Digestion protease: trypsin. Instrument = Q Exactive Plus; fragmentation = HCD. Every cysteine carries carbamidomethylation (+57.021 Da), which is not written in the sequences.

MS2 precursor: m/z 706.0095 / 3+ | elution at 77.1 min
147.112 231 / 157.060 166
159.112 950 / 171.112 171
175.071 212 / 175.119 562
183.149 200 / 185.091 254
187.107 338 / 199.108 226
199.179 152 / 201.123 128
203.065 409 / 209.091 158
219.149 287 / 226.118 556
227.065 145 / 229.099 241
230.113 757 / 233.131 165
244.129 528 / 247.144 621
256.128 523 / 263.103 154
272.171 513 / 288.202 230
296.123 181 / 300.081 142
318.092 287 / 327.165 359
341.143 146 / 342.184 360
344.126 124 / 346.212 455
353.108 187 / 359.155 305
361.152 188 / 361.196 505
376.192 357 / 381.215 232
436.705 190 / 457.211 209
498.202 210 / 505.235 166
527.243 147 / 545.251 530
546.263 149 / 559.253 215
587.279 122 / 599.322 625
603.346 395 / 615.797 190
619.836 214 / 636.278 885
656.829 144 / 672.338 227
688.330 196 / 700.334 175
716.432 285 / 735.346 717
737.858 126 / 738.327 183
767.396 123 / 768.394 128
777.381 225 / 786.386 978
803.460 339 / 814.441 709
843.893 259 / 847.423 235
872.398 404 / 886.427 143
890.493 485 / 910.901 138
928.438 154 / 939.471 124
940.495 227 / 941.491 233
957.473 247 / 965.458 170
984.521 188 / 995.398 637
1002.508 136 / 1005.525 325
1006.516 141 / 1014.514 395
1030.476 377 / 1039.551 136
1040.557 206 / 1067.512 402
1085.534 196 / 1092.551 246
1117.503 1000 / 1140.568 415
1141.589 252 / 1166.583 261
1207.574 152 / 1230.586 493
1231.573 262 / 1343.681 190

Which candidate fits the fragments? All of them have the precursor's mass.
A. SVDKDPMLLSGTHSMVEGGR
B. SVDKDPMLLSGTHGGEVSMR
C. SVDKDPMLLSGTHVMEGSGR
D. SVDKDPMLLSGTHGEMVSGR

Choice C (SVDKDPMLLSGTHVMEGSGR).

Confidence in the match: confident, 99%
Peak annotations: 159.112 [a2] | 175.119 [y1] | 187.107 [b2] | 342.184 [int PML] | 344.126 [int DPM] | 359.155 [int DKD] | 376.192 [y4] | 436.705 [y8++] | 457.211 [int DPML] | 505.235 [y5] | 527.243 [b5-H2O] | 545.251 [b5] | 559.253 [y11++] | 599.322 [int PMLLSG] | 615.797 [y12++] | 636.278 [y6] | 672.338 [y13++] | 700.334 [precursor-NH3+++] | 735.346 [y7] | 737.858 [y14++] | 777.381 [y15-H2O++] | 786.386 [y15++] | 843.893 [y16++] | 872.398 [y8] | 886.427 [b8] | 965.458 [y18++] | 1030.476 [y10] | 1117.503 [y11] | 1230.586 [y12] | 1343.681 [y13]